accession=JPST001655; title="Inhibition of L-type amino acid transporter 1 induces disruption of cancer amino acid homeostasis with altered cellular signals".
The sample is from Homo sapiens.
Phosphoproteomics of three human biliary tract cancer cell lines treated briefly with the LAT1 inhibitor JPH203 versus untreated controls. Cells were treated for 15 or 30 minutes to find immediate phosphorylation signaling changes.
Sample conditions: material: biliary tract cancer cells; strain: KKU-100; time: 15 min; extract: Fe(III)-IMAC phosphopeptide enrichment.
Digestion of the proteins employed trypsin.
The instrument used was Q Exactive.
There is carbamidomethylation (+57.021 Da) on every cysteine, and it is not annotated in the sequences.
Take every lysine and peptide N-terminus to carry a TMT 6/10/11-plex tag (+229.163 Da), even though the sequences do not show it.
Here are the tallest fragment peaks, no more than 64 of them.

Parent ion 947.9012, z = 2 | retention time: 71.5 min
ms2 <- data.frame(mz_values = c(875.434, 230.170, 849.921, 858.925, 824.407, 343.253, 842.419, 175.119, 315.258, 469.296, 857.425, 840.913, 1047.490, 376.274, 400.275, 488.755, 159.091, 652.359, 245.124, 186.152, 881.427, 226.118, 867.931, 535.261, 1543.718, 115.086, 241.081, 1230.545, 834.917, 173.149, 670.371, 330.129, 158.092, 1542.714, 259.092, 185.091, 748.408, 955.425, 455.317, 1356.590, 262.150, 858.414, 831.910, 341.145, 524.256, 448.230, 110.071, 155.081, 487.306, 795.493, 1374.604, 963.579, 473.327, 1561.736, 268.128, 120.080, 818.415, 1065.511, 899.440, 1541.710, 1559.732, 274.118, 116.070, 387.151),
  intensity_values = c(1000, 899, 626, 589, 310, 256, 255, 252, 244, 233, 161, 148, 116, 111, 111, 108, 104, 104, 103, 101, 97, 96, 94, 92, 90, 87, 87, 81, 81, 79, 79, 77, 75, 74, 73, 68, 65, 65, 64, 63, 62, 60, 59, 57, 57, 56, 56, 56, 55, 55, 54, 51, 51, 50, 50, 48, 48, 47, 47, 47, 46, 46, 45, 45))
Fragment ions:
m/z 175.119: y1
m/z 262.150: y2
m/z 448.230: y3
m/z 535.261: y4
m/z 343.253: b1
m/z 400.275: b2
m/z 158.092: y1-NH3
m/z 245.124: y2-NH3
m/z 857.425: y8-H3PO4
m/z 1230.545: y13-H3PO4
m/z 469.296: b3-H3PO4
m/z 670.371: b6-H3PO4
m/z 842.419: b8-H3PO4
m/z 899.440: b9-H3PO4
m/z 315.258: a1
m/z 159.091: W immonium
m/z 230.170: intact tag
First choice: LGS(ph)GGSGDGPS(ph)VSWSR
Reliability: 0.65
Close rivals: LGSGGS(ph)GDGPS(ph)VSWSR 0.15; LGS(ph)GGS(ph)GDGPSVSWSR 0.15
Protein's organism: Homo sapiens